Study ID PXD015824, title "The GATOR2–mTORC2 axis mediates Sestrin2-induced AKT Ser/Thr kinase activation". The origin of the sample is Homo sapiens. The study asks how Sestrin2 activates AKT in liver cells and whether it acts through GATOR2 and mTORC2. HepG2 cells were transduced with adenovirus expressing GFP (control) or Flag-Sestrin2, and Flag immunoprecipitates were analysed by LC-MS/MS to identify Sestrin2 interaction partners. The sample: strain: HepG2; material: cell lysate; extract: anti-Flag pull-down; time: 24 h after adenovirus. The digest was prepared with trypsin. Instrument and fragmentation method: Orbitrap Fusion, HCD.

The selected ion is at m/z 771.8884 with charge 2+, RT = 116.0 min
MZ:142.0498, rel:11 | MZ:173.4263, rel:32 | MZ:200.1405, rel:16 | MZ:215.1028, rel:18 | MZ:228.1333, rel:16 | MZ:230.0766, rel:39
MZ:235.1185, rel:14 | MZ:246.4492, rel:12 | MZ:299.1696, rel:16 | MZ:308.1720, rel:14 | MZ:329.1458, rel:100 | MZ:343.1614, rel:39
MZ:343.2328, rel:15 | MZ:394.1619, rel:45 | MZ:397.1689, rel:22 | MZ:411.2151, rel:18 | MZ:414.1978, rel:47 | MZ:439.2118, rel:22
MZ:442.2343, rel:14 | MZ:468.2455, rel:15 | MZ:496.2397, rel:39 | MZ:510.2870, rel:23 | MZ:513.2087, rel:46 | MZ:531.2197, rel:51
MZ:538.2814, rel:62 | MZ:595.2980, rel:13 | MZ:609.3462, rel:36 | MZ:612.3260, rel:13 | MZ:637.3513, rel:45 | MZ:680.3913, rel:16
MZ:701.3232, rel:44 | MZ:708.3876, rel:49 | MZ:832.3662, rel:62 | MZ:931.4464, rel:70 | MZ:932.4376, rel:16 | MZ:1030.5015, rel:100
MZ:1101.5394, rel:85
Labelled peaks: 200.1405 = int NL-CO; 215.1028 = b2; 228.1333 = int NL; 230.0766 = int DN; 235.1185 = int HP; 299.1696 = int NLA; 308.1720 = int GLH; 329.1458 = b3; 343.1614 = int DNL; 394.1619 = y3; 414.1978 = int DNLA; 439.2118 = int MGLH; 442.2343 = b4; 496.2397 = b5-NH3; 513.2087 = y4-H2O; 531.2197 = y4; 701.3232 = y6; 832.3662 = y7; 1030.5015 = y9; 1101.5394 = y10
Call: VDNLAVVMGLHPDY
How sure: confident, 99%
Modified residues: none; Formula: C69H107N17O21S; Error: +4.8 ppm; Explained intensity: 64%; Cleavages seen: 8 of 13; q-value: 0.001; Protein match: Sestrin-2 (SESN2, P58004); Residues: 76-89; Observed mass: 1541.762 Da; Order not shown by the fragments: V1-D2, G9-L10, P12-Y14